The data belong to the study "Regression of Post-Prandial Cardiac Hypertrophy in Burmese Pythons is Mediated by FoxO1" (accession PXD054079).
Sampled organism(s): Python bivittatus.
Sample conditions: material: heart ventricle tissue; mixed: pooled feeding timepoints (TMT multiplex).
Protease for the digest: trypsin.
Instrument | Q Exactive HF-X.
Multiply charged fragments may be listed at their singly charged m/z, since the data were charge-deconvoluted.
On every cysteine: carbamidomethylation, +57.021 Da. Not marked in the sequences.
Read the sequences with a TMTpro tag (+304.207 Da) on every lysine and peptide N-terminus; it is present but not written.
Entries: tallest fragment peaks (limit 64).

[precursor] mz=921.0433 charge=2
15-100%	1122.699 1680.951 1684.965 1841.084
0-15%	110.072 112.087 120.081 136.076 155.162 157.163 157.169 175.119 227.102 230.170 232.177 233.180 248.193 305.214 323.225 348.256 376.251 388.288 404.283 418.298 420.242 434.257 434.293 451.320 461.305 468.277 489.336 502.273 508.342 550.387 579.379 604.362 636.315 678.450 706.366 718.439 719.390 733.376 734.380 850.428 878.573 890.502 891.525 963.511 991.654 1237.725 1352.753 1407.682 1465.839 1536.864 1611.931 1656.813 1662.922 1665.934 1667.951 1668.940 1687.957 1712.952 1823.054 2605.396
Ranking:
* ALDDMISALKR: 99%
PTMs: only the fixed ones; Calculated monoisotopic mass: 1840.0737 Da
Interpreted peaks: 112.087 immonium R-17, 175.119 y1, 305.214 tag ion, 348.256 a1, 376.251 b1, 489.336 b2, 604.362 b3, 719.390 b4, 850.428 b5, 878.573 y5, 963.511 b6, 991.654 y6, 1122.699 y7, 1237.725 y8, 1352.753 y9, 1465.839 y10, 1841.084 precursor